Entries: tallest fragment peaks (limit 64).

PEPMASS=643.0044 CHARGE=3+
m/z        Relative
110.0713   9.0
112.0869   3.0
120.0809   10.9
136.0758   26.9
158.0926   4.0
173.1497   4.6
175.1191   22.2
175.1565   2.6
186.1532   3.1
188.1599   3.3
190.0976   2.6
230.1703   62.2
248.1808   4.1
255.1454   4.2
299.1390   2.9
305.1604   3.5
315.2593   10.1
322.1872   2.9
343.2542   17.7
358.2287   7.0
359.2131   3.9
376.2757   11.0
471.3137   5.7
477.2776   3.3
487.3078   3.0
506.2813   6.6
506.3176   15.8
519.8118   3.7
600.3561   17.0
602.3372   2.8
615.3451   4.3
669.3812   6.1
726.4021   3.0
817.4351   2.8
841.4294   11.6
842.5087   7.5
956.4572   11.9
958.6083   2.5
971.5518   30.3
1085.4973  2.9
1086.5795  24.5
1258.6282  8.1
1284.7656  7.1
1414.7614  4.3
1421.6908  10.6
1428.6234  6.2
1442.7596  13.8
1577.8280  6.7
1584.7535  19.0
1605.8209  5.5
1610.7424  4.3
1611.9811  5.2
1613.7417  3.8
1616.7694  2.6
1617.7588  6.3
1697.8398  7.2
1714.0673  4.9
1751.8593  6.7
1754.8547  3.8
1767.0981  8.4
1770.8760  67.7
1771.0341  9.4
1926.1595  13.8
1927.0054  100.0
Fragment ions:
- 175.1191: y1 +R
- 322.1872: y2 +F
- 842.5087: y4 +K[TMT6plex]Y
- 971.5518: y5 +E
- 1086.5795: y6 +D
- 1258.6282: y8 +GD
- 1421.6908: y9 +Y
- 1584.7535: y10 +Y
- 343.2542: b1 +[TMT6plex]-L
- 506.3176: b2 +Y
- 669.3812: b3 +Y
- 726.4021: b4 +G
- 841.4294: b5 +D
- 956.4572: b6 +D
- 1085.4973: b7 +E
- 1442.7596: b8 +K[TMT6plex]
- 1605.8209: b9 +Y
- 158.0926: y1-NH3
- 305.1604: y2-NH3
- 477.2776: y5-H2O^2+
- 315.2593: a1
- 1414.7614: a8
- 1577.8280: a9
- 1927.0054: precursor
- 602.3372: int(DEK[TMT6plex])
- 112.0869: immonium R-NH3
- 120.0809: immonium F
- 136.0758: immonium Y
- 230.1703: intact tag
Peptide call: [TMT6plex]-LYYGDDEK[TMT6plex]YFR (firm, 99%)
PTMs: a TMT 6/10/11-plex tag on the N-terminus and a TMT 6/10/11-plex tag on K8
Formula: C85[13C]8H133N17[15N]2O25
Theoretical neutral mass: 1925.9929 Da
Precursor mass error: -0.8 ppm
Bond coverage: 10 of 10
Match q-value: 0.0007
Protein: Complement component C8 alpha chain (C8A, P07357)
Stretches of unproven order: none

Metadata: The origin of the sample is Homo sapiens. Sample details: material: esophageal biopsy; multiplexed: Barrett's esophagus, paired adjacent normal and non-Barrett's control biopsies. The protein sample was treated with trypsin for digestion. Spectra from Q Exactive HF-X. Fragment m/z values are singly charged equivalents where a charge could be assigned, and as recorded otherwise.